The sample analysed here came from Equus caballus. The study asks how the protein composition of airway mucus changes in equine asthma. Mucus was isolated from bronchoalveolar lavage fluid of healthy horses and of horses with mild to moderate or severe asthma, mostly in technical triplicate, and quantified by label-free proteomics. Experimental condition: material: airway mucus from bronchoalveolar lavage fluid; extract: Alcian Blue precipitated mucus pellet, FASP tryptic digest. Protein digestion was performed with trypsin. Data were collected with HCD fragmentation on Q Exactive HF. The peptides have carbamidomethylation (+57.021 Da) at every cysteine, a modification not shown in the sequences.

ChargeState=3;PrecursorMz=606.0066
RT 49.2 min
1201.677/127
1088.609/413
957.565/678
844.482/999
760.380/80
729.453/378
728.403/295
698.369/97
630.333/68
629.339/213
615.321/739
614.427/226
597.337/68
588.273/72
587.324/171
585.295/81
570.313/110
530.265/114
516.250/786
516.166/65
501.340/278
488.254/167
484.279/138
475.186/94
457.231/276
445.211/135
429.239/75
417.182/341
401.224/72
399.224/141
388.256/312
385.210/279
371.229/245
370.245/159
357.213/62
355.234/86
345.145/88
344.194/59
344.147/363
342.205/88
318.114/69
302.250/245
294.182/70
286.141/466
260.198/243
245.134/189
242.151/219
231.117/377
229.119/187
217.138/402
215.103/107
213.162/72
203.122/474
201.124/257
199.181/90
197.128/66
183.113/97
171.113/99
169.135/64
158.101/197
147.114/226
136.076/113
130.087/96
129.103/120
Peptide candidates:
1) MVVDAVIMLDDLLQLK: 99%
Mods: none
Elemental formula: C81H142N18O24S2
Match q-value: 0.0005
Precursor neutral mass: 1814.998 Da
Fragment annotation: y1 at 147.114, y2 at 260.198, y3 at 388.256, y4 at 501.340, y5 at 614.427, y6 at 729.453, y7 at 844.482, y8 at 957.565, y9 at 1088.609, y10 at 1201.677, b2 at 231.117, b4 at 445.211, b5 at 516.250, b6 at 615.321, b7 at 728.403, y1-H2O at 129.103, y1-NH3 at 130.087, y3-H2O at 370.245, y3-NH3 at 371.229, a2 at 203.122, a5 at 488.254, a6 at 587.324, internal AV at 171.113, internal LD-CO at 201.124, internal VI at 213.162, internal VD at 215.103, internal IM-CO at 217.138, internal LD at 229.119, internal LQ at 242.151, internal IM at 245.134, internal VDA at 286.141, internal DLL at 342.205, internal LDD at 344.147, internal LLQ at 355.234, internal VVDA at 385.210, internal DAVI at 399.224, internal LDDL at 457.231, internal MLDD at 475.186